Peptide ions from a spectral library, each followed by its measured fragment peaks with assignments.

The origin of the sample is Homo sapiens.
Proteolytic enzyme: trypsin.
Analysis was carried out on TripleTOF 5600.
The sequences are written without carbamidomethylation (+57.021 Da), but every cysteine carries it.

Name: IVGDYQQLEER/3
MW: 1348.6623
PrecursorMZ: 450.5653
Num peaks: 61
86.10 33 imm L/I
101.07 15 imm Q
120.08 15
136.07 15 imm Y
179.05 22
185.16 16 a2
199.18 42
213.17 10
217.10 11 y3++
226.12 14
227.18 31
240.10 9
280.17 11
286.15 11 y2-H2O
287.14 9 y2-NH3
292.13 13
300.15 11
304.16 13 y2
315.13 9
322.17 11
370.19 9
385.21 9 b4
398.17 11
409.22 18
428.25 9
433.19 22
433.21 22 y3
445.26 20
459.29 20
463.20 26
471.26 9
502.25 11
520.25 21
533.26 26
537.28 51
537.30 17
546.28 24 y4
546.30 17
556.31 31
561.31 17
565.32 13
574.30 17
574.33 22
617.33 20
646.36 28
656.25 14
657.30 20 y5-NH3
673.37 42
673.39 100
674.26 17
674.33 13
674.36 42 y5
676.34 16 b6
689.36 44
703.37 24
786.45 26
786.49 13
787.41 9
787.51 9
793.43 12
804.39 20 b7
Posterior probability: 99%

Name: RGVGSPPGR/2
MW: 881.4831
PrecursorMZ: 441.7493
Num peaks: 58
84.05 3
86.10 8
102.06 6
110.07 5
120.08 13
129.10 19
136.07 22
157.10 12
175.12 4 y1
195.09 4
201.13 7
211.15 5
214.12 6 internal GVG
225.16 5
229.13 7 b5++
249.13 8
256.16 6
277.12 10
283.14 21
284.18 3
299.21 3
311.14 7
313.19 6
313.20 5 b3
324.22 3
327.20 5
341.19 8 internal VGSP
360.20 4
363.72 7
398.28 11
426.26 5 y4
426.28 8
456.23 5
457.25 100 b5
464.19 3
485.24 4
498.24 7
507.23 8
527.26 14
556.28 6
570.34 6
570.36 6
580.76 6
627.34 12
627.36 77
638.28 5
656.30 9
669.35 5 y7
726.41 22 y8
726.44 24
766.37 4
767.34 4
783.41 8
785.32 5
785.35 11
884.39 5
884.42 6
884.44 5
Posterior probability: 99%

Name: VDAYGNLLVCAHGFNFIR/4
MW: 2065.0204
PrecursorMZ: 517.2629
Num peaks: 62
86.09 53
86.09 53 imm L/I
110.07 48
120.08 48
136.07 26 imm Y
175.11 35 y1
207.11 44
227.17 27
228.10 22
231.06 17
243.08 22
285.15 26
288.13 22
347.21 39
348.20 23
379.21 14
401.21 14
416.21 17
421.21 24
429.25 22
435.19 14
440.21 22
461.30 30
470.22 19
489.27 43
499.25 19
529.32 17
531.32 31
549.33 17 y4
552.76 17 y9-NH3++
557.26 26
560.32 48
561.27 57 y9++
587.34 22
603.27 27
604.29 19
610.81 100 y10++
631.36 40
634.29 22
667.35 22 y11++
687.27 15
696.38 39 y5
713.41 19
715.35 19 b7-H2O
733.40 13
748.42 24
753.38 35 y6
753.45 22
754.42 27
890.49 44 y7
891.47 17
927.44 15
961.51 44 y8
962.48 19
976.46 13
1077.39 13
1121.51 39 y9
1121.60 19
1224.42 26
1224.48 26
1337.48 9
1337.56 13
Posterior probability: 99%

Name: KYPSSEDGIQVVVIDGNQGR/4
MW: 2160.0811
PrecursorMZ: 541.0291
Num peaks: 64
84.05 17 imm E-H2O
86.10 23 imm L/I
101.07 17 imm Q
129.10 18
175.12 19 y1
183.11 20
200.13 19
201.12 15
210.13 14
228.13 13 internal QV
292.17 16 b2
299.17 13
360.19 13 y3
401.17 15 internal PSSE
440.18 12
470.23 15
474.25 13 y4
475.24 16
514.24 21 y5-NH3
516.21 13
531.24 13
531.26 40 y5
531.28 17
532.28 38
563.29 14 b5
573.23 17 internal PSSEDG
594.23 15
603.31 17
619.32 26
629.25 26 y6-NH3
629.29 13
630.35 13
640.29 15
646.26 36
646.30 100 y6
647.32 30
650.28 13
658.30 13
693.31 14
741.37 26 y7-H2O
759.36 24
759.38 17 y7
759.41 17
760.38 32
807.35 29 b7
840.44 33 y8-H2O
844.49 23
845.47 24
846.36 19 b8-H2O
849.37 15
858.45 45 y8
859.44 30
864.36 42 b8
912.37 13
939.50 15 y9-H2O
944.58 15
957.54 42 y9
977.44 17 b9
977.48 38
1057.59 13
1088.51 15 b10-NH3
1105.53 13 b10
1106.54 26
1204.60 15 b11
Posterior probability: 99%